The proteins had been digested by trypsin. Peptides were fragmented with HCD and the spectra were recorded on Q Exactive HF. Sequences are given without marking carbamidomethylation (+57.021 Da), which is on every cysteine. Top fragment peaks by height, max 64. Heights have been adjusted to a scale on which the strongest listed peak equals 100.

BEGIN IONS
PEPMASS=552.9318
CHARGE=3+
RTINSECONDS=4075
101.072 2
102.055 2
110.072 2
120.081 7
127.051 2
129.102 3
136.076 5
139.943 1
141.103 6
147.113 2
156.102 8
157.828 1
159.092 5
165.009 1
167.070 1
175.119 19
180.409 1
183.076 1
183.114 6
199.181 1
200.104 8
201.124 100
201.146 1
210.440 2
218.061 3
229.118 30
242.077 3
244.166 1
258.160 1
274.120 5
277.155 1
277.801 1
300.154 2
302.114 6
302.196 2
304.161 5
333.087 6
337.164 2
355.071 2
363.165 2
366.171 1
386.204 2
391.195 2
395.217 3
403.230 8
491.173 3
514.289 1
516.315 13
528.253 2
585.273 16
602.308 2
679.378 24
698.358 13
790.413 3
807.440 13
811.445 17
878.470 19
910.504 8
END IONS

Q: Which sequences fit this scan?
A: DIGCDWVIIGHSER 99%

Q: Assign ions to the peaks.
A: 175.119 -> y1, 304.161 -> y2, 391.195 -> y3, 528.253 -> y4, 585.273 -> y5, 698.358 -> y6, 811.445 -> y7, 910.504 -> y8, 229.118 -> b2, 201.124 -> a2, 218.061 -> internal GC, 274.120 -> internal DW-CO, 302.114 -> internal DW, 333.087 -> internal GCD, 102.055 -> E immonium, 110.072 -> H immonium, 159.092 -> W immonium